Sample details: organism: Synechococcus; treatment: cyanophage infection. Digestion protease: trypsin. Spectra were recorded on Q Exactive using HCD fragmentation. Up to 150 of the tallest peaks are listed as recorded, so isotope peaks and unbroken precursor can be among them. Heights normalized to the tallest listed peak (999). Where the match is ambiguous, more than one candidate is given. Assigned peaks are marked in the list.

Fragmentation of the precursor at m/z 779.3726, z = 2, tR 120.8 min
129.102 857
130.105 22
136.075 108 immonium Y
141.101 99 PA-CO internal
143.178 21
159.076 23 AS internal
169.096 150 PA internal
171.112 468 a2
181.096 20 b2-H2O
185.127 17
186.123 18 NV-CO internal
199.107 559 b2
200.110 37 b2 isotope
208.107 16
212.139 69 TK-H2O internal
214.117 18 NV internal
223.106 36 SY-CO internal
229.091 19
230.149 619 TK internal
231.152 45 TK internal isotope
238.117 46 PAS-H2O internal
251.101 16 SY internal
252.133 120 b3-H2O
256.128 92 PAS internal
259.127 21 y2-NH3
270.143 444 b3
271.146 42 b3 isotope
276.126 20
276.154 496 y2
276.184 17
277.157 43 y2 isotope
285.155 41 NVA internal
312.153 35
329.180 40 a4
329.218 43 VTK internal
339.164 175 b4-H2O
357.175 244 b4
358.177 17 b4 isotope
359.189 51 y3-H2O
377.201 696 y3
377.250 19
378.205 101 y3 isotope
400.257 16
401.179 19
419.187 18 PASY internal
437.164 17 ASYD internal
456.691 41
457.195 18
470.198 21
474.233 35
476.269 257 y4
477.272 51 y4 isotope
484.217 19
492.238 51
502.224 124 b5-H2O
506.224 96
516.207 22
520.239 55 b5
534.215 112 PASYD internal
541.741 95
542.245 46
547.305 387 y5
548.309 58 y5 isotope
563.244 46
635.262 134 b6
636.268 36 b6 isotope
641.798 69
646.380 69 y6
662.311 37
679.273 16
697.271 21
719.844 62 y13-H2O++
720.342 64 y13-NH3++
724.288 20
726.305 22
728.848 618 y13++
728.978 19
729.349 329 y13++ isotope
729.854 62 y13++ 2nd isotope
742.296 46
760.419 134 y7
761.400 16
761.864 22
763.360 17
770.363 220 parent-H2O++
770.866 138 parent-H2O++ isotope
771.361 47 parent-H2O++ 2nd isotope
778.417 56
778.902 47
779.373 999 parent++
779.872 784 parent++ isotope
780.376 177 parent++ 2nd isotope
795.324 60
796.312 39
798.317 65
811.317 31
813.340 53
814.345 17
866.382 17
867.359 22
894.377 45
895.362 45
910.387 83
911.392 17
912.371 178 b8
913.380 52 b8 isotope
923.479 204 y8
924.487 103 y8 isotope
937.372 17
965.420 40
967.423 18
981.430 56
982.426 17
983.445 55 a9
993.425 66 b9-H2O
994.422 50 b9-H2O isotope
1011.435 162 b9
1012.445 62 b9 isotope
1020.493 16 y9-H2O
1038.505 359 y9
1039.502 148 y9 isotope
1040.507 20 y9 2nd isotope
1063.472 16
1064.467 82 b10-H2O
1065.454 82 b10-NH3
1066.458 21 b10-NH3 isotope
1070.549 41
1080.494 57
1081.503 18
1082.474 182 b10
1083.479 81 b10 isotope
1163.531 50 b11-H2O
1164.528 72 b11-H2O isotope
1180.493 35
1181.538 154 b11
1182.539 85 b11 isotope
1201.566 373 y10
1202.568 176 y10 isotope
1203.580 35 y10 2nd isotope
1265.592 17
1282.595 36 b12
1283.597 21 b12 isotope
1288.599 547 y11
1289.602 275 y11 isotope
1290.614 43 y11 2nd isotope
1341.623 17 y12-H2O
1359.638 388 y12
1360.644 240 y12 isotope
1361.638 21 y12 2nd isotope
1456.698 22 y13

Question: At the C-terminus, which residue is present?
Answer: That is glutamate (E).

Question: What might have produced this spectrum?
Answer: TPASYDYNVAVTKE (confident)

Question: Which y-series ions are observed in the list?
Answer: y2, y3, y4, y5, y6, y7, y8, y9, y10, y11, y12 and y13.

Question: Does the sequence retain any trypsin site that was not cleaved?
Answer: The enzyme failed to cut after K13, giving a count of 1.